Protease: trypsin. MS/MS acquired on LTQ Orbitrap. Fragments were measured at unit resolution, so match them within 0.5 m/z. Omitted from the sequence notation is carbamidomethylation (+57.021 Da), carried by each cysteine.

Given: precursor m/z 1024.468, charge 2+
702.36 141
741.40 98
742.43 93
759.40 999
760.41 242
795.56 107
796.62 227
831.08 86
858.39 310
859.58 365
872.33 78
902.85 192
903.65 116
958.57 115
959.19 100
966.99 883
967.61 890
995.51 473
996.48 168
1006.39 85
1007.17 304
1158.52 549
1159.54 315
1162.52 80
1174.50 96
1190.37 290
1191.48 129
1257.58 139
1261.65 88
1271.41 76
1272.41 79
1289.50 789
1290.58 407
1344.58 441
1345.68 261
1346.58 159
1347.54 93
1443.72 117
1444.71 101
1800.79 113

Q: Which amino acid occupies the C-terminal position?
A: Lysine [K].

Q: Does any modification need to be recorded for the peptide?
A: The answer is no.

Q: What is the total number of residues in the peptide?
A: Residue count: 20.

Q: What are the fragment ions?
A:
mz,ion
702.36,y6
741.40,y7-H2O
759.40,y7
760.41,y7+i
831.08,y15(2+)
858.39,y8
859.58,y16(2+)
872.33,b10-H2O
902.85,y17(2+)
966.99,y19(2+)
995.51,y9
996.48,y9+i
1158.52,y10
1159.54,y10+i
1162.52,a12
1190.37,b12
1191.48,b12+i
1257.58,y11
1271.41,b13-H2O
1272.41,b13-NH3
1289.50,b13
1290.58,b13+i
1344.58,y12
1345.68,y12+i
1346.58,b14
1347.54,b14+i
1443.72,y13
1444.71,y13+i
1800.79,b18

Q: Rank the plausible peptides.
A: DGASGGCVSVYHVGPNGWTK, firm, 99%